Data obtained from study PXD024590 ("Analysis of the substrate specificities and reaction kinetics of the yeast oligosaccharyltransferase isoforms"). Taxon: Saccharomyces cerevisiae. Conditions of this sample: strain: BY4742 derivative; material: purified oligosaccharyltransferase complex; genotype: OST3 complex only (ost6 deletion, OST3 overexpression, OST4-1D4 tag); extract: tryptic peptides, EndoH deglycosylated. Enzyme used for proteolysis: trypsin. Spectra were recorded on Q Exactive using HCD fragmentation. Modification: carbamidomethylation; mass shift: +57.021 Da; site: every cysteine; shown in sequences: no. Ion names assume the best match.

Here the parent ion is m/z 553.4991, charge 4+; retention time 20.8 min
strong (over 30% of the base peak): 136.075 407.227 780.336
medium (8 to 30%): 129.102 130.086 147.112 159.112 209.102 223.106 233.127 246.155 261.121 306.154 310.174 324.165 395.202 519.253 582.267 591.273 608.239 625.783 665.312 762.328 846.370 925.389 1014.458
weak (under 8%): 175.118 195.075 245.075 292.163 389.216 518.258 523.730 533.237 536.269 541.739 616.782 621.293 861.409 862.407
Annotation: 136.075 (Imm-Y), 407.227 (y3), 780.336 (y6), 129.102 (y1-H2O), 159.112 (a2), 233.127 (int PY-CO), 582.267 (b12-H2O(2+)), 395.202 (b4), 147.112 (y1), 324.165 (b3), 310.174 (y2), 261.121 (int PY), 625.783 (b13-H2O(2+)), 762.328 (y6-H2O), 209.102 (int HA), 306.154 (b3-H2O), 130.086 (y1-NH3), 591.273 (b12(2+)), 665.312 (y5), 925.389 (y7-H2O), 518.258 (y4-H2O), 536.269 (y4), 245.075 (int DE), 292.163 (y2-H2O), 389.216 (y3-H2O)
Candidate: SVHAVHSHAD[-18.0106]GTSYDEEPYK
Reliability: 20%
Competing matches: SVHAVHSHADGTSYD[-18.0106]EEPYK - 10%